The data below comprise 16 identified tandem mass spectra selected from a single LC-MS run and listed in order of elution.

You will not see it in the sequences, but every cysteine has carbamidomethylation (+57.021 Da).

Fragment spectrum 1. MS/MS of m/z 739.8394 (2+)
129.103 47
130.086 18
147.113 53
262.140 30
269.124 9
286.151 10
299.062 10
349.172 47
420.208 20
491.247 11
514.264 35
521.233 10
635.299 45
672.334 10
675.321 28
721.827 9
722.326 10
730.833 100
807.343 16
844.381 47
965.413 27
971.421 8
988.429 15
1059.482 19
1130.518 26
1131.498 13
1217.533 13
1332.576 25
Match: ERLDSAGDGSAASDK
Confidence in the match: 0.99
Other possibilities: nothing close
Interpreted peaks: 129.103 (y1-H2O), 130.086 (y1-NH3), 147.113 (y1), 262.140 (y2), 269.124 (b2-NH3), 286.151 (b2), 349.172 (y3), 420.208 (y4), 491.247 (y5), 514.264 (b4), 521.233 (b11-H2O^2), 635.299 (y7), 672.334 (b6), 675.321 (y14^2), 730.833 (prec-H2O^2), 807.343 (y9), 844.381 (b8), 965.413 (y11), 971.421 (b10-NH3), 988.429 (b10), 1059.482 (b11), 1130.518 (b12), 1217.533 (b13), 1332.576 (b14)

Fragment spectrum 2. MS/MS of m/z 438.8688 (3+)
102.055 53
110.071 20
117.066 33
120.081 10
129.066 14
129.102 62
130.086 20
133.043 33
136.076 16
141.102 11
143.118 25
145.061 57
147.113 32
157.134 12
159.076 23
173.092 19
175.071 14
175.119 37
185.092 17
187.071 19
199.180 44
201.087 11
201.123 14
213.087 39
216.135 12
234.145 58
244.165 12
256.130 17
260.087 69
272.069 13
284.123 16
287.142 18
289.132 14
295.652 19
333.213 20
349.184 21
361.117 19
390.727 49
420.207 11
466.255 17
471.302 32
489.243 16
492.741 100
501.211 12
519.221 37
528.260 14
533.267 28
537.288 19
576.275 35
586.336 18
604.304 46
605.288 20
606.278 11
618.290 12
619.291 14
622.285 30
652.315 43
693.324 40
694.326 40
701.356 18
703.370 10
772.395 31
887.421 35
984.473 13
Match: SGDAPDADDARPK
Confidence in the match: 0.99
Other possibilities: nothing close
Interpreted peaks: 117.066 (a2), 129.102 (y1-H2O), 130.086 (y1-NH3), 145.061 (b2), 147.113 (y1), 244.165 (y2), 260.087 (b3), 284.123 (internal-DAP), 471.302 (y4), 492.741 (y9^2), 528.260 (y10^2), 586.336 (y5), 701.356 (y6), 772.395 (y7), 887.421 (y8), 984.473 (y9)

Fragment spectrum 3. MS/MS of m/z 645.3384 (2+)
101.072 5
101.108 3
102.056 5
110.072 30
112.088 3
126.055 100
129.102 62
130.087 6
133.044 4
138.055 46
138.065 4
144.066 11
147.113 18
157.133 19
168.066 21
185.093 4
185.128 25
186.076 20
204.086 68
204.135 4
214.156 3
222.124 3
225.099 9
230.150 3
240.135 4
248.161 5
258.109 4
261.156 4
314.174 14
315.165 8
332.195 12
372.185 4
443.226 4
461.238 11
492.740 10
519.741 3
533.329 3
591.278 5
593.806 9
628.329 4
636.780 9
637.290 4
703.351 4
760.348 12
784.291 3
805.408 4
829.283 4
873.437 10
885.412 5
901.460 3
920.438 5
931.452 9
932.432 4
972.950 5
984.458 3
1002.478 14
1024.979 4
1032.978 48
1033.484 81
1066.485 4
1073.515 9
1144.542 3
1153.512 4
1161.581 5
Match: KQLDTISDQNK
Confidence in the match: 0.90
Other possibilities: nothing close
Interpreted peaks: 101.072 (Imm-Q), 101.108 (a1), 129.102 (y1-H2O), 130.087 (y1-NH3), 147.113 (y1), 240.135 (b2-NH3), 261.156 (y2), 372.185 (y3-NH3), 591.278 (y5), 805.408 (y7), 901.460 (b8), 920.438 (y8), 1144.542 (y10-NH3), 1161.581 (y10)

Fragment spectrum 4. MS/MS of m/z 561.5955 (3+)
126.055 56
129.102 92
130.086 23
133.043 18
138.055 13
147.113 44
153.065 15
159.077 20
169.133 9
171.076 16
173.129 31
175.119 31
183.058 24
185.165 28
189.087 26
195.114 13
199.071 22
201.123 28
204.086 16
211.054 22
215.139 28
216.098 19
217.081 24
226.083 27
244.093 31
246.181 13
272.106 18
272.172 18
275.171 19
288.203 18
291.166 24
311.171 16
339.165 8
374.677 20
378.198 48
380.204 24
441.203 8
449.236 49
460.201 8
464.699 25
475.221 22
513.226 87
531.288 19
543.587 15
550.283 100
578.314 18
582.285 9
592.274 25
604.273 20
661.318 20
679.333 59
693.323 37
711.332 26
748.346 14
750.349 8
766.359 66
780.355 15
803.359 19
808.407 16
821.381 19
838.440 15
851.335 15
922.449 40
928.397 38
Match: ENIKDESTSETASGSK
Confidence in the match: 0.99
Other possibilities: nothing close
Interpreted peaks: 129.102 (y1-H2O), 130.086 (y1-NH3), 147.113 (y1), 216.098 (a2), 226.083 (b2-H2O), 244.093 (b2), 291.166 (y3), 339.165 (b3-H2O), 374.677 (y8-H2O^2), 378.198 (y4), 449.236 (y5), 460.201 (internal-KDES), 550.283 (y6), 582.285 (b5-H2O), 661.318 (y7-H2O), 711.332 (b6-H2O), 748.346 (y8-H2O), 766.359 (y8)

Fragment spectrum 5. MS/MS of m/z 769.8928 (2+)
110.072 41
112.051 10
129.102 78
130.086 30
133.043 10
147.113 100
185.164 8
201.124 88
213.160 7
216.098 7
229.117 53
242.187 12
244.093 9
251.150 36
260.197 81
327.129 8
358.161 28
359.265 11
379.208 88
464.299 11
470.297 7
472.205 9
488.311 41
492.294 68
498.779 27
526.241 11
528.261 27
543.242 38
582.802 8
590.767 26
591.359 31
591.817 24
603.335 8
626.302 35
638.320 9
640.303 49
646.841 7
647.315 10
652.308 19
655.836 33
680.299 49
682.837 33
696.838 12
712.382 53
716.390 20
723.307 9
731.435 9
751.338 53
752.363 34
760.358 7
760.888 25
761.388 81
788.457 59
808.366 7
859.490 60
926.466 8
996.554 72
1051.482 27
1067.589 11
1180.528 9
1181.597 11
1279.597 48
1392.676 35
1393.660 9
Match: DLENAHAGKDEVIK
Confidence in the match: 0.99
Other possibilities: nothing close
Interpreted peaks: 110.072 (Imm-H), 129.102 (y1-H2O), 130.086 (y1-NH3), 147.113 (y1), 185.164 (internal-VI-CO), 201.124 (a2), 213.160 (internal-VI), 216.098 (internal-EN-CO), 229.117 (b2), 242.187 (y2-H2O), 244.093 (internal-EN), 260.197 (y2), 358.161 (b3), 359.265 (y3), 470.297 (y4-H2O), 472.205 (b4), 488.311 (y4), 498.779 (y9^2), 526.241 (b10^2), 543.242 (b5), 582.802 (y11-NH3^2), 590.767 (b11^2), 603.335 (y5), 640.303 (b12^2), 646.841 (y12-H2O^2), 647.315 (y12-NH3^2), 652.308 (a6), 655.836 (y12^2), 680.299 (b6), 696.838 (b13^2), 712.382 (y13^2), 731.435 (y6), 751.338 (b7), 760.888 (prec-H2O^2), 761.388 (prec-NH3^2), 788.457 (y7), 808.366 (b8), 859.490 (y8), 996.554 (y9), 1051.482 (b10), 1067.589 (y10), 1180.528 (b11), 1279.597 (b12), 1392.676 (b13)

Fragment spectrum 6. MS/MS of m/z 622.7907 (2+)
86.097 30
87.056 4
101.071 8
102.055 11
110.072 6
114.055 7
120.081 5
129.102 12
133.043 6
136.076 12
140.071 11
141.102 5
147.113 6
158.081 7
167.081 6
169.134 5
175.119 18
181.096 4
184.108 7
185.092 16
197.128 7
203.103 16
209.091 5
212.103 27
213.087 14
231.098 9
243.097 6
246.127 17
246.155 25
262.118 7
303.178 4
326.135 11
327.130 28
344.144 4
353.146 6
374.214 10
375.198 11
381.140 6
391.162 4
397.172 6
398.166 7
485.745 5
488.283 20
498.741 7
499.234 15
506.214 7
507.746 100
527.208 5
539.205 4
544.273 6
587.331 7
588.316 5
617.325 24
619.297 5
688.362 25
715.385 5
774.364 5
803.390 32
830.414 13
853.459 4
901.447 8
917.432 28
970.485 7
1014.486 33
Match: ETPNDAELEAR
Confidence in the match: 0.99
Other possibilities: nothing close
Interpreted peaks: 86.097 (Imm-L/I), 87.056 (Imm-N), 102.055 (a1), 175.119 (y1), 184.108 (internal-PN-CO), 203.103 (a2), 212.103 (internal-PN), 213.087 (b2-H2O), 231.098 (b2), 246.155 (y2), 327.130 (internal-PND), 375.198 (y3), 398.166 (internal-PNDA), 488.283 (y4), 498.741 (y9-H2O^2), 499.234 (y9-NH3^2), 507.746 (y9^2), 527.208 (internal-PNDAE), 539.205 (b5-H2O), 617.325 (y5), 688.362 (y6), 803.390 (y7), 917.432 (y8), 1014.486 (y9)

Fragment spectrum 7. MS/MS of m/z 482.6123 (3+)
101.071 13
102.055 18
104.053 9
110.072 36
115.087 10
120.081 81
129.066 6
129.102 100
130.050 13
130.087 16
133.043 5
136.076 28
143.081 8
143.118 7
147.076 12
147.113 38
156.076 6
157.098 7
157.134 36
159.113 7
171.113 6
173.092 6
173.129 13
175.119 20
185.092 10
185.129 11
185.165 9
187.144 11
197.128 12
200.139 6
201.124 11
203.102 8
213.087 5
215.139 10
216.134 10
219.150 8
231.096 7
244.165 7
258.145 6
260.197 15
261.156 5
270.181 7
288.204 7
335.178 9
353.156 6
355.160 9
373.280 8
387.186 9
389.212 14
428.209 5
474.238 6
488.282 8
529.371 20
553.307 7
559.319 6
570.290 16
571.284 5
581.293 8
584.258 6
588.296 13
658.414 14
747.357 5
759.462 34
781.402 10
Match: SKPSSTVTEGVIIK
Confidence in the match: 0.99
Other possibilities: nothing close
Interpreted peaks: 102.055 (Imm-E), 129.102 (y1-H2O), 130.087 (y1-NH3), 147.113 (y1), 157.098 (b3^2), 187.144 (y3^2), 216.134 (b2), 260.197 (y2), 270.181 (internal-GVI), 335.178 (b7-H2O^2), 373.280 (y3), 387.186 (internal-VTEG), 529.371 (y5), 570.290 (b6-H2O), 588.296 (b6), 658.414 (y6), 759.462 (y7)

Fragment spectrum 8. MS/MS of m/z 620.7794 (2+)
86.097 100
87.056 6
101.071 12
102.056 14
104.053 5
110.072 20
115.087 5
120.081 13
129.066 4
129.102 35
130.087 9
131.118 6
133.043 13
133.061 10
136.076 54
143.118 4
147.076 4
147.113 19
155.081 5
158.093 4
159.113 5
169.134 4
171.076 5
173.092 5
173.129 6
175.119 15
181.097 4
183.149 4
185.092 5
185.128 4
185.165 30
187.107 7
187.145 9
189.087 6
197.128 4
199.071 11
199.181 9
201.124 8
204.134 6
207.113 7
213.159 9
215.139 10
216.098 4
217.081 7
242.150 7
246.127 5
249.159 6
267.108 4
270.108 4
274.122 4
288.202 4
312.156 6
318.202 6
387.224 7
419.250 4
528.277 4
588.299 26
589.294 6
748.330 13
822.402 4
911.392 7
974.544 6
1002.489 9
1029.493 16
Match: ESLYCPGDTAK
Confidence in the match: 0.99
Other possibilities: nothing close
Interpreted peaks: 86.097 (Imm-L/I), 102.056 (a1), 129.102 (y1-H2O), 130.087 (y1-NH3), 133.043 (Imm-C(cam)), 136.076 (Imm-Y), 147.113 (y1), 155.081 (internal-PG), 173.092 (internal-TA), 189.087 (a2), 199.071 (b2-H2O), 201.124 (y2-NH3), 217.081 (b2), 246.127 (y5^2), 270.108 (internal-PGD), 312.156 (b3-H2O), 588.299 (y6), 748.330 (y7), 911.392 (y8)

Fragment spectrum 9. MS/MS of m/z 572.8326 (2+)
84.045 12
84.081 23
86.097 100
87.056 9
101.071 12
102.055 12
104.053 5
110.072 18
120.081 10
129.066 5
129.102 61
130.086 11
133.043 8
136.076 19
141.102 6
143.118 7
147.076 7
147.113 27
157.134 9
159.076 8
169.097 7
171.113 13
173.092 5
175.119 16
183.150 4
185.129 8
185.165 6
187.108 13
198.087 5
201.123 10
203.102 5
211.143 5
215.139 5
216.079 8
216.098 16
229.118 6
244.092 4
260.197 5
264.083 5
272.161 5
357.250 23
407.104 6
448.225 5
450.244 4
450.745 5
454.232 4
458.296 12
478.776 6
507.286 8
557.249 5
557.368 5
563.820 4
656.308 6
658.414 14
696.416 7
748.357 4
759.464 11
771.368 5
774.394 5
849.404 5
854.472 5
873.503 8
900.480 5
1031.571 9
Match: LGTNTTVTPIK
Confidence in the match: 0.99
Other possibilities: nothing close
Interpreted peaks: 84.081 (Imm-K-NH3), 86.097 (Imm-L/I), 87.056 (Imm-N), 129.102 (y1-H2O), 130.086 (y1-NH3), 143.118 (a2), 147.113 (y1), 171.113 (b2), 260.197 (y2), 272.161 (b3), 357.250 (y3), 458.296 (y4), 478.776 (y9-H2O^2), 507.286 (y10-H2O^2), 557.368 (y5), 658.414 (y6), 759.464 (y7), 873.503 (y8), 1031.571 (y10)

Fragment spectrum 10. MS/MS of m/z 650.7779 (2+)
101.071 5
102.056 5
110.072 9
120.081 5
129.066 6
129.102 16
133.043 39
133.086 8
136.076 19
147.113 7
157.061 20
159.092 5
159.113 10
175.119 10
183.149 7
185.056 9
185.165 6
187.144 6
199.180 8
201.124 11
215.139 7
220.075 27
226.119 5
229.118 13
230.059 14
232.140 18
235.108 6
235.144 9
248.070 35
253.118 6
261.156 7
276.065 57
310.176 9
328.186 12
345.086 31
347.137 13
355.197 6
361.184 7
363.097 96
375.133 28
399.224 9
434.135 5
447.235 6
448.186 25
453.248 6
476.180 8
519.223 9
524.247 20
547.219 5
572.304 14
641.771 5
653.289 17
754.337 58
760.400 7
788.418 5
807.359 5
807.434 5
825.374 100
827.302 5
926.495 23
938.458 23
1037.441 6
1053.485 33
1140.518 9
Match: CSDIATEYEGR
Confidence in the match: 0.99
Other possibilities: nothing close
Interpreted peaks: 102.056 (Imm-E), 133.043 (a1), 136.076 (Imm-Y), 175.119 (y1), 201.124 (internal-DI-CO), 220.075 (a2), 229.118 (internal-DI), 230.059 (b2-H2O), 232.140 (y2), 248.070 (b2), 345.086 (b3-H2O), 361.184 (y3), 363.097 (b3), 448.186 (a4), 476.180 (b4), 519.223 (a5), 524.247 (y4), 547.219 (b5), 641.771 (prec-H2O^2), 653.289 (y5), 754.337 (y6), 807.359 (y7-H2O), 825.374 (y7), 938.458 (y8), 1053.485 (y9), 1140.518 (y10)

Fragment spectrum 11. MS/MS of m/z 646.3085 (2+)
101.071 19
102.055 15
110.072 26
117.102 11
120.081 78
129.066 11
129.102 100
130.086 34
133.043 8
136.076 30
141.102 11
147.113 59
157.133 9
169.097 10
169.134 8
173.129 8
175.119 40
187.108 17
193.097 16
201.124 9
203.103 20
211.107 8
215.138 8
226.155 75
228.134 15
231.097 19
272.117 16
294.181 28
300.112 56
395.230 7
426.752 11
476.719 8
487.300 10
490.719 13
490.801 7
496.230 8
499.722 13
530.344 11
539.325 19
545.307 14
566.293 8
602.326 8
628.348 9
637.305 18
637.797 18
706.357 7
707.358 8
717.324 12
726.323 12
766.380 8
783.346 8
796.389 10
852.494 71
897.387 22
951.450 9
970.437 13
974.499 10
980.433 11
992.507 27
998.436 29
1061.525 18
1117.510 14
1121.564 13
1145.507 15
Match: TESDNSLGAIER
Confidence in the match: 0.90
Other possibilities: nothing close
Interpreted peaks: 102.055 (Imm-E), 175.119 (y1), 203.103 (a2), 231.097 (b2), 545.307 (y5), 637.305 (prec-H2O^2), 637.797 (prec-NH3^2), 970.437 (b10-H2O), 974.499 (y9), 1061.525 (y10), 1117.510 (b11)

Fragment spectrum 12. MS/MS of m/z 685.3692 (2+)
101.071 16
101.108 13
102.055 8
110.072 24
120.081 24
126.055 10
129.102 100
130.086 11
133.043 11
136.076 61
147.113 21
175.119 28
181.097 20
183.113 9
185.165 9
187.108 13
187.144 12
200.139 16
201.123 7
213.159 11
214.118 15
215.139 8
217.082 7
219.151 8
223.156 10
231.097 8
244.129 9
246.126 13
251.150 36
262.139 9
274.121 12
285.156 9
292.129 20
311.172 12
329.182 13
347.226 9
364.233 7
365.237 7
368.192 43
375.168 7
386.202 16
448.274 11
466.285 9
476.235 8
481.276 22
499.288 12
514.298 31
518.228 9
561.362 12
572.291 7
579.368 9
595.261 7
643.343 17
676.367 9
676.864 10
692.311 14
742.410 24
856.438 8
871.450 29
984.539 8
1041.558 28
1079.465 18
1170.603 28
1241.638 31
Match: KAEGLEVEPIER
Confidence in the match: 0.99
Other possibilities: nothing close
Interpreted peaks: 101.108 (a1), 102.055 (Imm-E), 175.119 (y1), 183.113 (b2-NH3), 200.139 (b2), 311.172 (b3-H2O), 329.182 (b3), 368.192 (b4-H2O), 386.202 (b4), 481.276 (b5-H2O), 499.288 (b5), 514.298 (y4), 643.343 (y5), 676.367 (prec-H2O^2), 676.864 (prec-H2O^2 M+1), 742.410 (y6), 856.438 (b8), 871.450 (y7), 984.539 (y8), 1041.558 (y9), 1170.603 (y10), 1241.638 (y11)

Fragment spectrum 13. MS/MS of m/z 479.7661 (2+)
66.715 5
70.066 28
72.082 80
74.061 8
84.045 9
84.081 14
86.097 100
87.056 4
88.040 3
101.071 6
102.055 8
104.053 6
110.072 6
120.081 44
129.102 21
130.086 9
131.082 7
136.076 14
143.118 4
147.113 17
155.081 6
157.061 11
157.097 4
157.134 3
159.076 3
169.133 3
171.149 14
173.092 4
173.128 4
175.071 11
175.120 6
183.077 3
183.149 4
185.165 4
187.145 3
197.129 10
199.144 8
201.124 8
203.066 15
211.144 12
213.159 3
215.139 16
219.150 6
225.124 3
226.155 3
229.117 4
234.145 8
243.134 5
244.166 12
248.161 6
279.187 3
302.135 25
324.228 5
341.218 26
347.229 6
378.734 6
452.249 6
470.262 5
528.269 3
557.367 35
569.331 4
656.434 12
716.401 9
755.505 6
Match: ELFVEPPK
Confidence in the match: 0.99
Other possibilities: nothing close
Interpreted peaks: 70.066 (Imm-P), 72.082 (Imm-V), 84.045 (Imm-E-H2O), 84.081 (Imm-K-NH3), 86.097 (Imm-L/I), 102.055 (a1), 120.081 (Imm-F), 129.102 (y1-H2O), 130.086 (y1-NH3), 147.113 (y1), 201.124 (internal-VE-CO), 215.139 (a2), 225.124 (b2-H2O), 226.155 (y2-H2O), 229.117 (internal-VE), 243.134 (b2), 244.166 (y2), 341.218 (y3), 452.249 (y4-H2O), 470.262 (y4), 569.331 (y5), 716.401 (y6)

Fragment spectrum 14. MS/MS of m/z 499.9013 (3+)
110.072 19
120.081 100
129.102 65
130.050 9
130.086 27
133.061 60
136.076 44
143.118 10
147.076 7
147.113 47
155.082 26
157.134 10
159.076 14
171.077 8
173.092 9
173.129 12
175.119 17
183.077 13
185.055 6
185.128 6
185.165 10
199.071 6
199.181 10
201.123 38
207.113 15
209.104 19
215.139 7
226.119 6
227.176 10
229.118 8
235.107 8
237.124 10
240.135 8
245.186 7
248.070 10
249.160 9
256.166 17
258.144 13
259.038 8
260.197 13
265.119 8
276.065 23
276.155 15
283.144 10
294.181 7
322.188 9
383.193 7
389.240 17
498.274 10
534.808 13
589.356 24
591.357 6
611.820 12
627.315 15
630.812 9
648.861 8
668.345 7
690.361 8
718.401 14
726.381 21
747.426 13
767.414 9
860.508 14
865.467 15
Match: DCDNKFESLLEK
Confidence in the match: 0.99
Other possibilities: nothing close
Interpreted peaks: 120.081 (Imm-F), 129.102 (y1-H2O), 130.086 (y1-NH3), 147.113 (y1), 248.070 (a2), 258.144 (y2-H2O), 276.065 (b2), 276.155 (y2), 389.240 (y3), 589.356 (y5), 611.820 (y10^2), 718.401 (y6), 865.467 (y7)

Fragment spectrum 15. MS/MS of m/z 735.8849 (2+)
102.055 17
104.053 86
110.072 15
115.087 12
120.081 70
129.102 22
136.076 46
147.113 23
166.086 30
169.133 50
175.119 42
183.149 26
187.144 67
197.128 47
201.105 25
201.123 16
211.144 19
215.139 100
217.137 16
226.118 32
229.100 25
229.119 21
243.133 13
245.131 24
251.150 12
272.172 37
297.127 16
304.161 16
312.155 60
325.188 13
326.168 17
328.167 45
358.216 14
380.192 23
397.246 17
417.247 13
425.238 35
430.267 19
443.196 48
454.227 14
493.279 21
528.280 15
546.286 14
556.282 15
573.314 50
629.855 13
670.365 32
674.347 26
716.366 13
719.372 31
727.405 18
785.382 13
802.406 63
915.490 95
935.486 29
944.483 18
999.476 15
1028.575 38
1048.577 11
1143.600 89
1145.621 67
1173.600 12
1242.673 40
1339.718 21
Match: MPVDILQQEIER
Confidence in the match: 0.99
Other possibilities: nothing close
Interpreted peaks: 102.055 (Imm-E), 104.053 (Imm-M), 175.119 (y1), 201.105 (a2), 229.100 (b2), 304.161 (y2), 312.155 (internal-PVD), 328.167 (b3), 417.247 (y3), 425.238 (internal-PVDI), 443.196 (b4), 528.280 (y4-H2O), 546.286 (y4), 556.282 (b5), 670.365 (y11^2), 674.347 (y5), 785.382 (y6-NH3), 802.406 (y6), 915.490 (y7), 1028.575 (y8), 1143.600 (y9), 1242.673 (y10), 1339.718 (y11)

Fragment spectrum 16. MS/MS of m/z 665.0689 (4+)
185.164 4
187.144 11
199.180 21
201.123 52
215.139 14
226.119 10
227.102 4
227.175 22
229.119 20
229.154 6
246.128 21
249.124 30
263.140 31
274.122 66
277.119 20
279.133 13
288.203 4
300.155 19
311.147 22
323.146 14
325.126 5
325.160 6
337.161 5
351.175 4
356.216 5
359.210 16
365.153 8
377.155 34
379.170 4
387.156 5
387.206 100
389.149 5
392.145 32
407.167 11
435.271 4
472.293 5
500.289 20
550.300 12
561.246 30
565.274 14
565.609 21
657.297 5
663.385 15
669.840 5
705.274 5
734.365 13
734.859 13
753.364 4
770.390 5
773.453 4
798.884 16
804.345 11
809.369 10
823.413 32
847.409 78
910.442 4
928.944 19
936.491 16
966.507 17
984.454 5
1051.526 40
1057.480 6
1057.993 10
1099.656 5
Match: DIALMEQYPEELEQEIEEHRR
Confidence in the match: 0.90
Other possibilities: nothing close
Interpreted peaks: 201.123 (a2), 229.119 (b2), 300.155 (b3), 389.149 (internal-MEQ), 565.274 (y13^3), 565.609 (y13^3 M+1), 669.840 (y10^2), 734.365 (y11^2), 798.884 (y12^2), 847.409 (y13^2), 928.944 (y14^2), 984.454 (y15-NH3^2), 1057.480 (y16^2)
Likely also present: FEDLCIDLFR/2 at m/z 664.32, with 277.119 (b2), 392.145 (b3), 435.271 (y3), 550.300 (y4), 663.385 (y5), 823.413 (y6), 936.491 (y7), 1051.526 (y8)

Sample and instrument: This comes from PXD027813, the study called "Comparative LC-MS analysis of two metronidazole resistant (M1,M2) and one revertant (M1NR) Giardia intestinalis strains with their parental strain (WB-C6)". This one is from Giardia lamblia ATCC 50803. Sample conditions: material: trophozoite cells; medium: TYI-S-33; strain: WB-C6; genotype: parental, metronidazole sensitive. The proteins underwent trypsin digestion. Instrument: Q Exactive Plus (fragmentation by HCD).